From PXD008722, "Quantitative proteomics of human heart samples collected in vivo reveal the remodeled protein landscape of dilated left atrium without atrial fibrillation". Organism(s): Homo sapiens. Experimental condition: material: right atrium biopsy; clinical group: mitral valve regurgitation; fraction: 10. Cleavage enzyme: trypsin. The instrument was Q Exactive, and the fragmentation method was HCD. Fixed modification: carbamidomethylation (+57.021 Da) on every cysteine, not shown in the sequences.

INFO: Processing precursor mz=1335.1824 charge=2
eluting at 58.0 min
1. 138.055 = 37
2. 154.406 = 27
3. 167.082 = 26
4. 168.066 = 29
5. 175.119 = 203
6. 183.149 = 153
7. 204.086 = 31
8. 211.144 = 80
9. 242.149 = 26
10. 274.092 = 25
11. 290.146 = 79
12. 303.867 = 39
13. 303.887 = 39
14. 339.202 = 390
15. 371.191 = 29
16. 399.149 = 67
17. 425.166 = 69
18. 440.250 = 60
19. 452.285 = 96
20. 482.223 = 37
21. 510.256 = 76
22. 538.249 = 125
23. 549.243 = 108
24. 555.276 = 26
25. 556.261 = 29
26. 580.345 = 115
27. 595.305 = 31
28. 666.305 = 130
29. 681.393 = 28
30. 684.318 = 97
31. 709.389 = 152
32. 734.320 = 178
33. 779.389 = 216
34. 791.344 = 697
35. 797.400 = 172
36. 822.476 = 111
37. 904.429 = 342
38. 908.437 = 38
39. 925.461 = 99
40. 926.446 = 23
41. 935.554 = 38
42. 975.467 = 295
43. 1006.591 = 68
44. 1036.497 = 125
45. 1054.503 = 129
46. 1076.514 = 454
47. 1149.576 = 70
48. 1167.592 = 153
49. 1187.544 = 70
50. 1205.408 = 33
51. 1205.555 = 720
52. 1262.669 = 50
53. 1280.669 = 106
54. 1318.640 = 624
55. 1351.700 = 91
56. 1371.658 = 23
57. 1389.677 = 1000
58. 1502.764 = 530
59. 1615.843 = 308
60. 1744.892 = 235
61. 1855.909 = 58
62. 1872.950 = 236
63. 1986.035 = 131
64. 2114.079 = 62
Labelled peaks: 175.119 (y1) | 290.146 (y2) | 549.243 (y4) | 734.320 (y6) | 791.344 (y7) | 904.429 (y8) | 975.467 (y9) | 1076.514 (y10) | 1205.555 (y11) | 1318.640 (y12) | 1389.677 (y13) | 1502.764 (y14) | 1615.843 (y15) | 1744.892 (y16) | 1872.950 (y17) | 1986.035 (y18) | 2114.079 (y19) | 556.261 (b5) | 684.318 (b6) | 797.400 (b7) | 925.461 (b8) | 1054.503 (b9) | 1167.592 (b10) | 1280.669 (b11) | 1351.700 (b12) | 1187.544 (y11-H2O) | 1371.658 (y13-H2O) | 1855.909 (y17-NH3) | 425.166 (b4-H2O) | 538.249 (b5-H2O) | 666.305 (b6-H2O) | 779.389 (b7-H2O) | 908.437 (b8-NH3) | 1036.497 (b9-H2O) | 1149.576 (b10-H2O) | 1262.669 (b11-H2O) | 183.149 (internal PI-CO) | 211.144 (internal PI) | 242.149 (internal IQ) | 339.202 (internal PIQ) | 371.191 (internal LQE) | 440.250 (internal TPIQ) | 452.285 (internal PIQL) | 580.345 (internal PIQLQ) | 709.389 (internal PIQLQE)
Top hit: EDTPIQLQELLALETALGGQCVDR
ID confidence: almost certain, 99%
Elemental formula: C113H189N31O41S
Precursor mass error: +4.7 ppm
Intensity explained: 92%
Observed mass: 2668.350 Da